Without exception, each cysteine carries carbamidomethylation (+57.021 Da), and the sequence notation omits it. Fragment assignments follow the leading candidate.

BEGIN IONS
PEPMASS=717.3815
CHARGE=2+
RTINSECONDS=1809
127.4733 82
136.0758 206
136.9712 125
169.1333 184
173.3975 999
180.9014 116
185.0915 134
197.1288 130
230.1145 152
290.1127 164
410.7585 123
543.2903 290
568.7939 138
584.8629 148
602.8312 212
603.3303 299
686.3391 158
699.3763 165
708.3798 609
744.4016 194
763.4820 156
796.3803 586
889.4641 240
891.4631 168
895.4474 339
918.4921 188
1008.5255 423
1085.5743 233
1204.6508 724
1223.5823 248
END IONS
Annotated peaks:
m/z 796.3803: y7
m/z 895.4474: y8 +V
m/z 1008.5255: y9 +L
m/z 1204.6508: y11 +PV
m/z 602.8312: y11^2
m/z 230.1145: b2 +QT
m/z 708.3798: parent-H2O^2
m/z 169.1333: int(PV-CO)
m/z 197.1288: int(PV)
m/z 136.0758: imm Y
m/z 603.3303: y11^2 isotope
Peptide call: QTPVLVYCAAGVR (confidence 90%)
Modified residues: only the fixed ones
Mass error: -0.9 ppm
Explained intensity: 49%
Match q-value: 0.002
Source protein: Putative adenylyltransferase/sulfurtransferase MoeZ (moeZ, A0A0D8FYZ0)
Species: Ferrimicrobium acidiphilum
Measured neutral mass: 1432.748 Da
Order not fixed by the main ion series: Q1-T2, P3-V4, Y7-R13

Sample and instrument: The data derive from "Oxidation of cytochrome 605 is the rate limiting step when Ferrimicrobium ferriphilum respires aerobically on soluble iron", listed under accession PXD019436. Species of origin: Ferrimicrobium acidiphilum DSM 19497. Experimental condition: run type: fraction series; strain: DSM 19497; material: cells; fraction: basic reverse phase fraction 10. Enzyme: trypsin. For these measurements the instrument was Orbitrap Fusion and fragmentation was done by HCD.